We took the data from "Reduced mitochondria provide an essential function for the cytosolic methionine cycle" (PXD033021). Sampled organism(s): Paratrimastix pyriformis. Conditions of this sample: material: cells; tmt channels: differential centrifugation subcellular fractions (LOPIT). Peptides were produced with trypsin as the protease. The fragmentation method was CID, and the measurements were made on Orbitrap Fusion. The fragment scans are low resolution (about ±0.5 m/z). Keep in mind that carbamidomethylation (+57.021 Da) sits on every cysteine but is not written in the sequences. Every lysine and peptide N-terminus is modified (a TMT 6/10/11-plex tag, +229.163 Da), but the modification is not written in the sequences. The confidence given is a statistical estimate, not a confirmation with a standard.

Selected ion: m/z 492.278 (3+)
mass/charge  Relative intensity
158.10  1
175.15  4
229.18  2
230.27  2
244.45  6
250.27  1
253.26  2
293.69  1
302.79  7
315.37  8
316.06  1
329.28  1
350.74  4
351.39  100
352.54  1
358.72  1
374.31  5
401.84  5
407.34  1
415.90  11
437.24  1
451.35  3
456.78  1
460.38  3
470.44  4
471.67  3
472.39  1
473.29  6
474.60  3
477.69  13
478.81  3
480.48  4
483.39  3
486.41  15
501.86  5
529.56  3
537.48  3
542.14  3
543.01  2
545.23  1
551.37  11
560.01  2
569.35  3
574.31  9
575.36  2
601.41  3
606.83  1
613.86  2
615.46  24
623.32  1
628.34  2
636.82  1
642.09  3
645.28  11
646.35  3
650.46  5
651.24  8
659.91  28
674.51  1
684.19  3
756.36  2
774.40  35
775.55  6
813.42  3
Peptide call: TRVDEATVQAR
Match confidence: almost certain, 99%
Chemical formula: C58[13C]4H108N19[15N]O21
Calculated monoisotopic mass: 1473.8102 Da
Protein: Uncharacterized protein (PAPYR_3091, A0ABQ8UR82)
Residues the ladder does not order: T1-D4
Peaks accounted for: 175.15 y(1); 374.31 y(3); 473.29 y(4); 574.31 y(5); 645.28 y(6); 774.40 y(7); 351.39 b(4)^2+; 415.90 b(5)^2+; 451.35 b(6)^2+; 501.86 b(7)^2+; 551.37 b(8)^2+; 615.46 b(9)^2+; 756.36 y(7)-H2O; 569.35 b(3)-NH3; 813.42 b(5)-NH3; 575.36 y(5) isotope; 646.35 y(6) isotope; 775.55 y(7) isotope